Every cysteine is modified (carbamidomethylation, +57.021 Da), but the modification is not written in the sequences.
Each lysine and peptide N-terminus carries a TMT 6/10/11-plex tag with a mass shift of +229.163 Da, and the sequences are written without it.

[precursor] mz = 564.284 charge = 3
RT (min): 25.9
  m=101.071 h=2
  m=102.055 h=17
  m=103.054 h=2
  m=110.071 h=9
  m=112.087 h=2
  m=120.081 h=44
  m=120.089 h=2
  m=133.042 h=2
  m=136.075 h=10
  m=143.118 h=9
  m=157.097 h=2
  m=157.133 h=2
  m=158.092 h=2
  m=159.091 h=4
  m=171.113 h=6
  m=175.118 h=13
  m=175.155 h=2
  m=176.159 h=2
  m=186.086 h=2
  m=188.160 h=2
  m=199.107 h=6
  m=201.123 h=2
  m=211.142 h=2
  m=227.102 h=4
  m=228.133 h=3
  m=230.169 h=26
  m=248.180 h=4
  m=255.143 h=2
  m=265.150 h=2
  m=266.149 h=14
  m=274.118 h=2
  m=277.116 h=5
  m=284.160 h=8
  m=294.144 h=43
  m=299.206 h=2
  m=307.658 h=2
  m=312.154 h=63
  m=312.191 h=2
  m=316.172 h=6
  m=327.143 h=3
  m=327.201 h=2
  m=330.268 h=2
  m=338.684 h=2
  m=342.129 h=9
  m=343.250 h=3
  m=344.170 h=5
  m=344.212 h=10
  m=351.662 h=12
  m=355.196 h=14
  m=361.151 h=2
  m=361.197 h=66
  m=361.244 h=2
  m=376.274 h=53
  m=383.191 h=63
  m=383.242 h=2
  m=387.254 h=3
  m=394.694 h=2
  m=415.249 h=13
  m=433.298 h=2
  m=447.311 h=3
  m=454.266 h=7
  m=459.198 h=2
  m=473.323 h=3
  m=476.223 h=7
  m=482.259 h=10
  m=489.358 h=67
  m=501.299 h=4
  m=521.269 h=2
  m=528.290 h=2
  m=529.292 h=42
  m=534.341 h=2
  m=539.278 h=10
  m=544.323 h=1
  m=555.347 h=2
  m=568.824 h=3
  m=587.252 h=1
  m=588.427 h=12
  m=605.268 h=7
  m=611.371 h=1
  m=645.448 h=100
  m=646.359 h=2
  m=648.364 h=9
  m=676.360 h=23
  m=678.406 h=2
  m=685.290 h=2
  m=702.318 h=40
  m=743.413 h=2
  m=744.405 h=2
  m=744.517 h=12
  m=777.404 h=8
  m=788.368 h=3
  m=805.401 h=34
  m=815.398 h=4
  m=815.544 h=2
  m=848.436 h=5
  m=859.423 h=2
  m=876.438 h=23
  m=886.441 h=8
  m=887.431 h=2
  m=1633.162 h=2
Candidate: NANFEALPEDWR
P(correct): 99%
Modified residues: only the fixed ones
Chemical formula: C73[13C]4H112N19[15N]O23
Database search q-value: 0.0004
Protein: Formin binding protein 4 (FNBP4, A0A8V0ZE93)
Residues: 973-984
Taxon: Gallus gallus
Neutral mass: 1689.830 Da
Order taken from the database: none
Matched peaks:
102.055	imm E
112.087	imm R-NH3
120.081	imm F
158.092	y1-NH3+
159.091	imm W
175.118	y1+
230.169	cleaved tag
342.129	int(PED)
344.170	y2-NH3+
344.212	b1+
351.662	y5++
361.197	y2+
387.254	a2+
415.249	b2+
459.198	y3-NH3+
476.223	y3+
501.299	a3+
529.292	b3+
587.252	y4-H2O+
605.268	y4+
648.364	a4+
676.360	b4+
685.290	y5-NH3+
702.318	y5+
777.404	a5+
788.368	b5-NH3+
805.401	b5+
815.398	y6+
876.438	b6+
886.441	y7+

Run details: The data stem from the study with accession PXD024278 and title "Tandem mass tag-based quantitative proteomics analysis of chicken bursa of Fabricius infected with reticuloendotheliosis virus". The sample was obtained from Gallus gallus. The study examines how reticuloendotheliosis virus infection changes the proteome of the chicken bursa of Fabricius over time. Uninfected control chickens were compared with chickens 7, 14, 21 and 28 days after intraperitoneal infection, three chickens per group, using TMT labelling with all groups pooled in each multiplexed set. Experimental condition: strain: specific-pathogen-free chicken; material: bursa of Fabricius; fraction: 5. Digestion enzyme: trypsin. Acquisition details: instrument Q Exactive Plus, fragmentation HCD.